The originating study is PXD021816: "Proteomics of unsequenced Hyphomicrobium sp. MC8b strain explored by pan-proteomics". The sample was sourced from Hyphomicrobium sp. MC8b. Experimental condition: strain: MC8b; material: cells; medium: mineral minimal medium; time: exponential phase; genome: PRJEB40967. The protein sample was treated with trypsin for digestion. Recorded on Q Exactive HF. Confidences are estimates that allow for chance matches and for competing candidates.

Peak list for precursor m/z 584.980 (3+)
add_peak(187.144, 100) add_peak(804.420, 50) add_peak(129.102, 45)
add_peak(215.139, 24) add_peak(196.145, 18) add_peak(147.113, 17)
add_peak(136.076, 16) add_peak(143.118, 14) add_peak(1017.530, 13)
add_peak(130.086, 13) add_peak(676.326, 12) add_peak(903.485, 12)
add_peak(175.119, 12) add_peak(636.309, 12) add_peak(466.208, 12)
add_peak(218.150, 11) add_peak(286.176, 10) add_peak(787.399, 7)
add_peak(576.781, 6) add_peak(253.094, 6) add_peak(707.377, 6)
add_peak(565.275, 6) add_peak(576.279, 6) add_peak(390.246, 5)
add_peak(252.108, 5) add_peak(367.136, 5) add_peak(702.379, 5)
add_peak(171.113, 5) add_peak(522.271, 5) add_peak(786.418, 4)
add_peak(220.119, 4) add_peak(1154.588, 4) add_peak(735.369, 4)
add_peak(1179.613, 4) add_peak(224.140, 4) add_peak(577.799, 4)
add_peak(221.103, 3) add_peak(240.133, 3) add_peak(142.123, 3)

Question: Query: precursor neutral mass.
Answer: 1751.918 Da, from (m/z − 1.00728) × 3.

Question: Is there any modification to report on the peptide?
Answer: No, none.

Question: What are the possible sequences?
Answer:
1. TLAVVDHNVPTTDRSK (0.99)

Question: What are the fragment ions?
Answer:
129.102: y1-H2O
130.086: y1-NH3
143.118: internal AV-CO
147.113: y1
171.113: internal AV
187.144: a2
215.139: b2
252.108: internal HN
253.094: internal DH
286.176: b3
367.136: internal DHN
390.246: y3
466.208: internal VDHN
577.799: y10++
676.326: y12-NH3++
786.418: y7-H2O
787.399: y7-NH3
804.420: y7
903.485: y8
1017.530: y9
1154.588: y10

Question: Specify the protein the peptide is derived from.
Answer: 3-isopropylmalate dehydratase large subunit (leuC, A0A1I7NT87, Hyphomicrobium facile), residues 57 to 72.